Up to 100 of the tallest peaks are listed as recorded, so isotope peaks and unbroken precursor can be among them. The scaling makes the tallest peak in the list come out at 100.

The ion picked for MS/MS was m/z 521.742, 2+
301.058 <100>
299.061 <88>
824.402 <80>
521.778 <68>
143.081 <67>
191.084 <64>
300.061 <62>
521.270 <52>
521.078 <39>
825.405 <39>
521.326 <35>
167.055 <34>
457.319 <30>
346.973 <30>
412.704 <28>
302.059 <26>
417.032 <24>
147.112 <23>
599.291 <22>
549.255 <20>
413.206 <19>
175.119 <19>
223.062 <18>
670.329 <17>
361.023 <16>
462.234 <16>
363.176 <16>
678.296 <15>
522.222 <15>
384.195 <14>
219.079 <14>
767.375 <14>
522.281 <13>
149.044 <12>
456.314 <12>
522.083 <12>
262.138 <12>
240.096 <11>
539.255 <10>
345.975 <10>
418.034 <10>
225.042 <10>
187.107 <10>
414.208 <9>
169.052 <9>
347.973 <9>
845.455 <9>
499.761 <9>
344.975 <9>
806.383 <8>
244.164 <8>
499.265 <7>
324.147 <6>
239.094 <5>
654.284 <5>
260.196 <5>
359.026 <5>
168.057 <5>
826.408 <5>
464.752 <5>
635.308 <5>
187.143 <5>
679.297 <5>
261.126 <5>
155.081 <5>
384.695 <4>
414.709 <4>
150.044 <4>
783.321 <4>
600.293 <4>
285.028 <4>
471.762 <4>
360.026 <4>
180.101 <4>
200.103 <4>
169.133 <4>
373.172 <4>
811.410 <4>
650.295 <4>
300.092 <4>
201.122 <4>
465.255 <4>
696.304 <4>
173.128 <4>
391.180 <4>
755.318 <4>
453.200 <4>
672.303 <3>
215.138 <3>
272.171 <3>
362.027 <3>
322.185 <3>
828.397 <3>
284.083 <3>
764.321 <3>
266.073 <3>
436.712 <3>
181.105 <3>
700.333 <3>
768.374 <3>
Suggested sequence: SMGPAHWEK
Confidence: near certain
Monoisotopic mass: 1041.4702 Da; Share of listed intensity explained: 26%; Cleavages seen: 6 of 8; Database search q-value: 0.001; Observed mass: 1041.469 Da
Ions assigned: 147.112 is y1, 191.084 is a2, 219.079 is b2, 363.176 is internal GPAH, 384.195 is y6²⁺, 384.695 is y6²⁺ 13C, 412.704 is y7²⁺, 413.206 is y7²⁺ 13C, 462.234 is y3, 599.291 is y4, 600.293 is y4 13C, 670.329 is y5, 767.375 is y6, 768.374 is y6 13C, 806.383 is y7-H2O, 824.402 is y7, 825.405 is y7 13C, 826.408 is y7 13C2

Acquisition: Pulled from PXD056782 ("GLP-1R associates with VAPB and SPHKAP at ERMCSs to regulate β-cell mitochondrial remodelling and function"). Taxon: Rattus norvegicus. Recorded for this sample: material: beta cell line (insulinoma cells); extract: anti-FLAG co-immunoprecipitate, on-bead tryptic digest. The protease used was trypsin. Measured on Q Exactive (HCD).